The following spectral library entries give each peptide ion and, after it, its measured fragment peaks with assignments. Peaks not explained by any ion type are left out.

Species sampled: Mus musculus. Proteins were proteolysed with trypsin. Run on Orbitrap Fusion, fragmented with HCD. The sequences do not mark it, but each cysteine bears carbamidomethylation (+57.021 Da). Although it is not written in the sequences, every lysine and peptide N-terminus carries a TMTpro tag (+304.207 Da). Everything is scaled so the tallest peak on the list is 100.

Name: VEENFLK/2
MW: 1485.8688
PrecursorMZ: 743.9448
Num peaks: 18
120.081 14 immonium F
305.215 56 cleaved tag
376.290 32 a1
404.285 50 b1
451.323 100 y1
533.327 26 b2
564.406 39 y2
662.369 21 b3
711.473 21 y3
735.430 12 precursor-NH3++
776.414 49 b4
825.517 17 y4
895.490 25 a5
923.479 55 b5
954.558 22 y5
1008.570 14 a6
1036.563 47 b6
1083.602 47 y6
Probability: 99%

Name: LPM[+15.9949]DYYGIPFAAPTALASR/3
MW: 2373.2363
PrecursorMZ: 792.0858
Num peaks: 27
120.081 8 immonium F
136.076 41 immonium Y
175.119 4 y1
183.150 6 internal IP-CO
211.144 7 internal IP
217.134 18 internal PF-CO
245.129 13 internal PF
305.216 9 cleaved tag
316.167 19 y3-NH3
360.124 17 internal PM[+15.9949]D
387.205 5 internal PFAA
390.306 6 a1
418.301 60 b1
662.395 5 b3
698.389 4 y7-NH3
715.412 32 y7
777.416 31 b4
786.449 14 y8
857.488 22 y9
940.480 12 b5
1004.554 12 y10
1083.592 4 y11-H2O
1096.569 7 b7-CH4SO
1101.606 100 y11
1103.538 4 b6
1160.562 18 b7
1271.710 7 y13
Probability: 99%

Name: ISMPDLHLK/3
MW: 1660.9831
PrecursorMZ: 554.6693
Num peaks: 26
104.053 5 immonium M
110.072 79 immonium H
213.088 14 internal PD
223.157 21 internal LH-CO
251.152 27 internal LH
305.217 11 cleaved tag
351.238 27 y3++
390.308 11 a1
407.780 9 y4++
418.302 31 b1
451.324 93 y1
487.324 7 b2-H2O
505.334 34 b2
513.820 7 y6++
549.806 7 b7++
564.409 83 y2
576.322 4 internal PDLHL
608.378 6 a3
618.365 12 b3-H2O
622.858 4 y8++
636.376 46 b3
701.467 20 y3
848.457 100 b5
933.545 8 a6
961.542 43 b6
1026.636 9 y6
Probability: 99%

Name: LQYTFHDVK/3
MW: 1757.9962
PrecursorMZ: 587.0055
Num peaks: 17
110.071 55 immonium H
120.081 29 immonium F
136.076 17 immonium Y
305.215 38 cleaved tag
401.742 6 y4++
418.299 24 b1
451.321 100 y1
546.359 20 b2
550.390 23 y2
605.318 8 b7++
665.418 29 y3
709.423 14 b3
792.456 13 b4-H2O
810.469 16 b4
929.542 6 a5
957.540 7 b5
958.539 8 b5 M+1
Probability: 99%

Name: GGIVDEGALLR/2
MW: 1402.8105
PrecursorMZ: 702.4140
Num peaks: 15
175.119 48 y1
242.150 14 internal GAL
258.109 13 internal EGA
288.202 9 y2
305.215 14 cleaved tag
419.260 8 b2
529.347 43 y5
532.342 13 b3
631.412 18 b4
658.390 100 y6
746.438 35 b5
773.418 9 y7
875.481 15 b6
1003.540 29 b8
1116.624 11 b9
Probability: 99%

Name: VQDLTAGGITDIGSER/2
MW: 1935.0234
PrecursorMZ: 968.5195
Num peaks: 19
175.119 23 y1
305.217 16 cleaved tag
376.290 15 a1
404.285 39 b1
448.216 6 y4
532.346 7 b2
561.301 100 y5
647.371 35 b3
760.455 19 b4
861.503 15 b5
932.540 11 b6
959.507 7 precursor-H2O++
1004.501 16 y10
1075.536 16 y11
1176.587 17 y12
1289.672 47 y13
1375.739 16 b11
1515.723 12 y15-NH3
1532.757 20 y15
Probability: 99%